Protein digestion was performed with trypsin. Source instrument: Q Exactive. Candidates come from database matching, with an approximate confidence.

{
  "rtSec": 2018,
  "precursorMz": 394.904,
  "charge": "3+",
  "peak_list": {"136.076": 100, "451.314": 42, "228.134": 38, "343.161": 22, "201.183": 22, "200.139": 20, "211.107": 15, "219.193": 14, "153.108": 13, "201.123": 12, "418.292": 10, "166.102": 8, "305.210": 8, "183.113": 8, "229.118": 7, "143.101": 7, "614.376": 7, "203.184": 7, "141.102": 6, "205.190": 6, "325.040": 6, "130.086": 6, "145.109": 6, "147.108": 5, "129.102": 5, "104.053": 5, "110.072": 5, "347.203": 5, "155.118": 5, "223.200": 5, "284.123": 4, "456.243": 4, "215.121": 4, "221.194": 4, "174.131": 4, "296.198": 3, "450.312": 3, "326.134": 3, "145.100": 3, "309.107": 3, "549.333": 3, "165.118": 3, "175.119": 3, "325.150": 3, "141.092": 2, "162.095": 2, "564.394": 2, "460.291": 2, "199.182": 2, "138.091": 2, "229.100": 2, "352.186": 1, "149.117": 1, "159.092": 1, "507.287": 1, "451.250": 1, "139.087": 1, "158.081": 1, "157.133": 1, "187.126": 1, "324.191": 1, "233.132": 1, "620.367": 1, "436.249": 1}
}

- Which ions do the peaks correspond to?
  Imm-Y: 136.076
a2: 200.139
int(LD-CO): 201.123
b2-NH3: 211.107
b2: 228.134
int(LD): 229.118
cleaved tag: 305.210
b3-H2O: 325.150
b3-NH3: 326.134
b3: 343.161
y1: 451.314
b4: 456.243
y2: 614.376

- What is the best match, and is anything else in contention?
  NLDLLYK(itraq8)
Assignment confidence: 95%
Competing matches: none

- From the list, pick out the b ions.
  b2, b3 and b4.